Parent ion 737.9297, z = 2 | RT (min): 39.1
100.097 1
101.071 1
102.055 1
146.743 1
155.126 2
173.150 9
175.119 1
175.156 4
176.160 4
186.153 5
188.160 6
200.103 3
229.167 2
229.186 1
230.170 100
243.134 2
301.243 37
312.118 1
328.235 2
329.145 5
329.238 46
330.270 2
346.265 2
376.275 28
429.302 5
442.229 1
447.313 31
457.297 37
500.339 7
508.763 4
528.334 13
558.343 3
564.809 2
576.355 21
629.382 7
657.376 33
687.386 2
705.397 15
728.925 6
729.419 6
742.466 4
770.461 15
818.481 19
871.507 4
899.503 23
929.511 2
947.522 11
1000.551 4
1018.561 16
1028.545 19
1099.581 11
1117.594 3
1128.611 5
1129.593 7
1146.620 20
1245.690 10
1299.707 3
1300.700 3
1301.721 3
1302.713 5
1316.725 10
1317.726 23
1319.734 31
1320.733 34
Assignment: (+229.16)-VQAELEEAK(+229.16) 0.99
Modifications: a TMT 6/10/11-plex tag on the N-terminus and a TMT 6/10/11-plex tag on K9; Molecular formula: C59[13C]8H113N13[15N]2O21; Error: +0.3 ppm; Backbone bonds with an ion: 8 of 8; Source protein: Lamin B2 (Lmnb2, D3ZLC1); Location: 120-128; Measured neutral mass: 1473.845 Da; Order not shown by the fragments: none
Assigned peaks:
100.097 1 unknown
101.071 1 imm Q
102.055 1 imm E
146.743 1 unknown
155.126 2 unknown
173.150 9 unknown
175.119 1 unknown
175.156 4 unknown
176.160 4 unknown
186.153 5 unknown
188.160 6 unknown
200.103 3 internal QA
229.167 2 unknown
229.186 1 unknown
230.170 100 whole tag
243.134 2 internal EL
301.243 37 a_1
312.118 1 unknown
328.235 2 unknown
329.145 5 internal QAE
329.238 46 b_1
330.270 2 unknown
346.265 2 unknown
376.275 28 y_1
429.302 5 a_2
442.229 1 internal QAEL
447.313 31 y_2
457.297 37 b_2
500.339 7 a_3
508.763 4 unknown
528.334 13 b_3
558.343 3 y_3-H2O
564.809 2 y_8-H2O(2+)
576.355 21 y_3
629.382 7 a_4
657.376 33 b_4
687.386 2 y_4-H2O
705.397 15 y_4
728.925 6 precursor-H2O(2+)
729.419 6 precursor-NH3(2+)
742.466 4 a_5
770.461 15 b_5
818.481 19 y_5
871.507 4 a_6
899.503 23 b_6
929.511 2 y_6-H2O
947.522 11 y_6
1000.551 4 y_7-H2O
1018.561 16 y_7
1028.545 19 b_7
1099.581 11 b_8
1117.594 3 unknown
1128.611 5 y_8-H2O
1129.593 7 y_8-NH3
1146.620 20 y_8
1245.690 10 unknown
1299.707 3 unknown
1300.700 3 unknown
1301.721 3 unknown
1302.713 5 unknown
1316.725 10 unknown
1317.726 23 unknown
1319.734 31 unknown
1320.733 34 unknown

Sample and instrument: The biological source of the sample is Rattus norvegicus. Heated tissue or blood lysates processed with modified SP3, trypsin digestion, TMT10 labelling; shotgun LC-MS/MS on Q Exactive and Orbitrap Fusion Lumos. Cleavage enzyme: trypsin. Tandem mass spectra were obtained by HCD.